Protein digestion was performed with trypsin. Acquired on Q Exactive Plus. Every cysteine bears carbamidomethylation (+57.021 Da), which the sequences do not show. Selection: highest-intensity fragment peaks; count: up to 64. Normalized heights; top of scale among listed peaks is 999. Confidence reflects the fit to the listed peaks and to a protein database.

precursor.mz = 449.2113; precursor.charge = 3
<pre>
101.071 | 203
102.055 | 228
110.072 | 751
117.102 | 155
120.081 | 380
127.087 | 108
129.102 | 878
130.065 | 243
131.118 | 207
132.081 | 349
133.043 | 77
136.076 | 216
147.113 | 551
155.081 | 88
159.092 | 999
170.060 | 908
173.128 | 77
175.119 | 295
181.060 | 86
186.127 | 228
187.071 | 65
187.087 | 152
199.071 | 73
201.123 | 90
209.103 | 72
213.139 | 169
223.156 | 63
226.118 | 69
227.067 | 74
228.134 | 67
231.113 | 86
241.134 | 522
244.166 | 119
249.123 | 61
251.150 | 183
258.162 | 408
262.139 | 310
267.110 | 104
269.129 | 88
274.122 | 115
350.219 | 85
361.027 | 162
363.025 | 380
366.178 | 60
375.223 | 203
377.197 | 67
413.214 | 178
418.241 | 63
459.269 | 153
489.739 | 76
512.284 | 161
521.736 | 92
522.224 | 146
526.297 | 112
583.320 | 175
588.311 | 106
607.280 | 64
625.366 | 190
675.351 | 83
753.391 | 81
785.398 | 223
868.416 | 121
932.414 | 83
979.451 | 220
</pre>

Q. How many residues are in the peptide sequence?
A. The peptide has 11 residues.

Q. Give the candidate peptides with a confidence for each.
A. WVQDSM[Oxidation]AHLDK - 99%

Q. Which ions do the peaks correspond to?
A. 101.071 = Imm-Q | 110.072 = Imm-H | 129.102 = y1-H2O | 147.113 = y1 | 159.092 = Imm-W | 258.162 = a2 | 262.139 = y2 | 366.178 = internal HLD | 375.223 = y3 | 512.284 = y4 | 521.736 = y9-H2O++ | 522.224 = y9-NH3++ | 583.320 = y5 | 753.391 = y7-CH4SO | 868.416 = y8-CH4SO | 932.414 = y8
Looks chimeric with: LCVLHEK, 2+, precursor 449.74. Ions: 274.122 = b2 | 413.214 = y3 | 526.297 = y4 | 625.366 = y5 | 785.398 = y6